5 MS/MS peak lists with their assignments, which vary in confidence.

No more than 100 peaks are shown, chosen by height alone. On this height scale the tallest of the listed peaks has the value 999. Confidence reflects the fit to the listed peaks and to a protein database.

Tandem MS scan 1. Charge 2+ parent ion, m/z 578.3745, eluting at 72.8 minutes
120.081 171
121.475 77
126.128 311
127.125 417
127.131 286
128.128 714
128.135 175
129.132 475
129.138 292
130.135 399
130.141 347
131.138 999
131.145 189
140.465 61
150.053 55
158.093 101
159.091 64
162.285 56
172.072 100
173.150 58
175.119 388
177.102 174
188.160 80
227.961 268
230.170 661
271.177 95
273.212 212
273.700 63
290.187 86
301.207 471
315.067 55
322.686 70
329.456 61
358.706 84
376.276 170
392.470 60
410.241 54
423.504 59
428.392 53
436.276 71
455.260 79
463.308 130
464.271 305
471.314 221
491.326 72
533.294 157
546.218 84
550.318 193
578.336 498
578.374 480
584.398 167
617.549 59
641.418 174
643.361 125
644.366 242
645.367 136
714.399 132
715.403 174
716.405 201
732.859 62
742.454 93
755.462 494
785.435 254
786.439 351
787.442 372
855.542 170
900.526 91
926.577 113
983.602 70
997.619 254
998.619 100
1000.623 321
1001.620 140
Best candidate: [+229.1629]-ALGIGNILR (fairly high, 95%)
Mass error: +0.5 ppm
Interpreted peaks:
y1	175.119
y7	742.454
y8	855.542
b1	301.207
b3	471.314
b4	584.398
b5	641.418
b6	755.462
y1-NH3	158.093
y2-NH3	271.177
a1	273.212
precursor++	578.374
cleaved tag	230.170
tag reporter	126.128
tag reporter	127.125
tag reporter	127.131
tag reporter	128.128
tag reporter	128.135
tag reporter	129.132
tag reporter	129.138
tag reporter	130.135
tag reporter	130.141
tag reporter	131.138
tag reporter	131.145

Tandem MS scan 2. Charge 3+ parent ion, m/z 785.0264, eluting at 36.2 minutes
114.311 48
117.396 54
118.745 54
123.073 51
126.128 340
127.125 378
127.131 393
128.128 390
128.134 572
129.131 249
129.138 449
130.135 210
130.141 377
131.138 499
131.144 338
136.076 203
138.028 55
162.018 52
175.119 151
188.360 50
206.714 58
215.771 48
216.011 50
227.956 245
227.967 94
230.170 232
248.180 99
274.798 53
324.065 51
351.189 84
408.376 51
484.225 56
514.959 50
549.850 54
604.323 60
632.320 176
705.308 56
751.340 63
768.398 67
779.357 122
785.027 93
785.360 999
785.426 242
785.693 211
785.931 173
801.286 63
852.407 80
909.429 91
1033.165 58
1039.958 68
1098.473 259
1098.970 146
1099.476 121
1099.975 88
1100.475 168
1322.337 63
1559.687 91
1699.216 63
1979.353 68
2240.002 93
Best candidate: unknown

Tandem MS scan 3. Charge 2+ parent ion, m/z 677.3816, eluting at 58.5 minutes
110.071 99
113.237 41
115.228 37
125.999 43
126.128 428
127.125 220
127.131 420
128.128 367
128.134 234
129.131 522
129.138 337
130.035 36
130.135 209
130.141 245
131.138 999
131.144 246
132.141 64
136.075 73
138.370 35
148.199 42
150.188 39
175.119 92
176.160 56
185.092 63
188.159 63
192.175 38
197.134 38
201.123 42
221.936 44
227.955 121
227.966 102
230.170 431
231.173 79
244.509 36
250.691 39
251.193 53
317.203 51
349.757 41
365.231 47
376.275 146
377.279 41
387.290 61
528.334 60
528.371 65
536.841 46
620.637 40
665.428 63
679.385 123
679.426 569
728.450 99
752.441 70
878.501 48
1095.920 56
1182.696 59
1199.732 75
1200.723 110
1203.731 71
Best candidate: unknown

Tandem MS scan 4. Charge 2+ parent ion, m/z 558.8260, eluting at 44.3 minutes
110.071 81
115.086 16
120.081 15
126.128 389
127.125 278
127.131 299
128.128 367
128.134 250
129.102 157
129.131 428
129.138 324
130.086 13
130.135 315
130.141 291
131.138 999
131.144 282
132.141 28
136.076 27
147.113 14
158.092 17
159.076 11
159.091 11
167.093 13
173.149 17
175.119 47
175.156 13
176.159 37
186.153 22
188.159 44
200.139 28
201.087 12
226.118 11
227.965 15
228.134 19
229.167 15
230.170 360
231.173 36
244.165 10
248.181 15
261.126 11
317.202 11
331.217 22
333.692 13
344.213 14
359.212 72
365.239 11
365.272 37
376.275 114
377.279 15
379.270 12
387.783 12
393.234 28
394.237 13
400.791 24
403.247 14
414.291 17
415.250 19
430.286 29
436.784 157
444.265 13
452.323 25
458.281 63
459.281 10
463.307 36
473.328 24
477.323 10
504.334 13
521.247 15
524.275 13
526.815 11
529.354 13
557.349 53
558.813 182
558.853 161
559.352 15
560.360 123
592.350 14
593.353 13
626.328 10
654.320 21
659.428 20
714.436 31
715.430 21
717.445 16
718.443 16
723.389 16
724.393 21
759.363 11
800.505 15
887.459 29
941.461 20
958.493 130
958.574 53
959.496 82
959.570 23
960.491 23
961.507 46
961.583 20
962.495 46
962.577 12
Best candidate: unknown

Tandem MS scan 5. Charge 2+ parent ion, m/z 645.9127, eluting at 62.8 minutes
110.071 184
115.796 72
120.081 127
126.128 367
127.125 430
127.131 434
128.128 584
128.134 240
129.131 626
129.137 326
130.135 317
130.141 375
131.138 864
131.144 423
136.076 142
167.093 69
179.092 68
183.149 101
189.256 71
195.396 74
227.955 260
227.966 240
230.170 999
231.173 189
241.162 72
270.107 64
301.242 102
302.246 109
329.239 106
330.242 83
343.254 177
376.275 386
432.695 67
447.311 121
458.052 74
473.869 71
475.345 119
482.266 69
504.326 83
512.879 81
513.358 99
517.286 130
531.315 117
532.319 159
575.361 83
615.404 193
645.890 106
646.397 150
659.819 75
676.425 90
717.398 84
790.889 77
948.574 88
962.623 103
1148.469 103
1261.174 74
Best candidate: [+229.1629]-LLGYPAAK[+229.1629] (medium, 70%)
Interpreted peaks:
y1	376.275
y2	447.311
y4	615.404
y7	948.574
b1	343.254
b3	513.358
b4	676.425
imm(Y)	136.076
cleaved tag	230.170
tag reporter	126.128
tag reporter	127.125
tag reporter	127.131
tag reporter	128.128
tag reporter	128.134
tag reporter	129.131
tag reporter	129.137
tag reporter	130.135
tag reporter	130.141
tag reporter	131.138
tag reporter	131.144
cleaved tag isotope	231.173

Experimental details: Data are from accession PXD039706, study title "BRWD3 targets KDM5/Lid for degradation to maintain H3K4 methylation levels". Organism: Drosophila melanogaster. Recorded for this sample: material: embryos; time: 18-24 h after egg laying; extract: anti-HA immunoprecipitation; mixed conditions: BRWD3-HA IP and Oregon-R control IP, 3 replicates each. The protein sample was treated with trypsin for digestion. MS2 spectra: HCD, acquired on Orbitrap Fusion.